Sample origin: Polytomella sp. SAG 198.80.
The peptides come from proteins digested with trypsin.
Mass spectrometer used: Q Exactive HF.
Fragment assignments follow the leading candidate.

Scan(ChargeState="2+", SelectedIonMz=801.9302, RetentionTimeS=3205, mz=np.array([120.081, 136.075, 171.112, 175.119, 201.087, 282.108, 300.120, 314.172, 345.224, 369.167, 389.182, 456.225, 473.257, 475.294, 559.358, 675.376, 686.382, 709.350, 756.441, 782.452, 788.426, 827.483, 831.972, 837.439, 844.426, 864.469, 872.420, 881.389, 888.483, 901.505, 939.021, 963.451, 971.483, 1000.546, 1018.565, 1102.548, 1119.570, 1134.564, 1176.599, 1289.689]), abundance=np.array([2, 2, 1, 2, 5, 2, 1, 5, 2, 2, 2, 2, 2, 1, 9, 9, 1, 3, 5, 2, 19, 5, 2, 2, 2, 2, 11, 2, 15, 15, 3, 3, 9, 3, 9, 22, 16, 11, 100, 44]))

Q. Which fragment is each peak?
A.
| m/z | ion |
|---|---|
| 175.119 | y1 |
| 345.224 | y3 |
| 559.358 | y5 |
| 788.426 | y7 |
| 901.505 | y8 |
| 1119.570 | y9 |
| 1176.599 | y10 |
| 1289.689 | y11 |
| 201.087 | b2 |
| 314.172 | b3 |
| 1102.548 | y9-17 |
| 171.112 | int(LG) |
| 389.182 | int(LGW(diox)) |

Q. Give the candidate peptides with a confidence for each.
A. AEILGW(diox)INDTLGLR (confidence 0.90)

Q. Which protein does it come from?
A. Uncharacterized protein (PPAR00522_LOCUS19758, A0A6U0YMX1, Polytomella parva), residues 40 to 53.

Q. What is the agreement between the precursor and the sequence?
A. That is an error of +2.8 ppm, since the calculated m/z is 801.9279.

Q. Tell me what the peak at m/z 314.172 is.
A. Ion: b3. m/z: 314.172. Corresponds to the first 3 residues (AEI), charge 1+.

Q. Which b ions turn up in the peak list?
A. b2 and b3.